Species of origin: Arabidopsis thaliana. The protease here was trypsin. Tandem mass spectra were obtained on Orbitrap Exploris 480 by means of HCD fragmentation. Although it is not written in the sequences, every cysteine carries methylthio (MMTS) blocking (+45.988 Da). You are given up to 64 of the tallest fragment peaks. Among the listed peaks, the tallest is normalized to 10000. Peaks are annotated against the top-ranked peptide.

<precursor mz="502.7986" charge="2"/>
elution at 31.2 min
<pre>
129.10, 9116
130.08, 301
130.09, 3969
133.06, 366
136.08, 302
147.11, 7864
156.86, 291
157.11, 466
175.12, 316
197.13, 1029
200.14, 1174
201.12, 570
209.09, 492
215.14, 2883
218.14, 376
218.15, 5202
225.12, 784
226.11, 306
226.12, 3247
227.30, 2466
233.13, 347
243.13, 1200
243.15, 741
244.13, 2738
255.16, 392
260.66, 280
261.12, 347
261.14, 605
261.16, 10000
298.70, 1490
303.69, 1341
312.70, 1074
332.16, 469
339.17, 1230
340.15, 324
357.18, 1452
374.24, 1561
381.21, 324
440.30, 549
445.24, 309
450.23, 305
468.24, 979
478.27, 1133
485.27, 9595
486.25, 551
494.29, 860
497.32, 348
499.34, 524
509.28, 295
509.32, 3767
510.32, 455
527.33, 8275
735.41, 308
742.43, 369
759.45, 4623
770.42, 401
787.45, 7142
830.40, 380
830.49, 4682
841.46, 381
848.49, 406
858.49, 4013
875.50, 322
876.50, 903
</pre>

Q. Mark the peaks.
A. 147.11: y1 +K | 218.15: y2 +A | 381.21: y3 +Y | 478.27: y4 +P | 735.41: y7 +VAS | 848.49: y8 +I | 440.30: b4 | 527.33: b5 +S | 312.70: b6 2+ +P | 787.45: b7 +Y | 858.49: b8 +A | 129.10: y1-H2O | 130.09: y1-NH3 | 200.14: y2-H2O | 201.12: y2-NH3 | 509.32: b5-H2O | 255.16: b5-H2O 2+ | 303.69: b6-H2O 2+ | 770.42: b7-NH3 | 841.46: b8-NH3 | 499.34: a5 | 759.45: a7 | 830.49: a8 | 494.29: precursor-NH3 2+ | 233.13: internal PY-CO | 261.12: internal PY | 332.16: internal PYA | 136.08: immonium Y

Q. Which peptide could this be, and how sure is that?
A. RIVASPYAK
Confidence in the match: 99%

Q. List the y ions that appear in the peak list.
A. y1, y2, y3, y4, y7 and y8.

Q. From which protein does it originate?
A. Dihydrolipoyllysine-residue acetyltransferase component 5 of pyruvate dehydrogenase complex, chloroplastic (EMB3003, Q9C8P0), residues 182 to 190 (not unique: other genes encoding it, 2).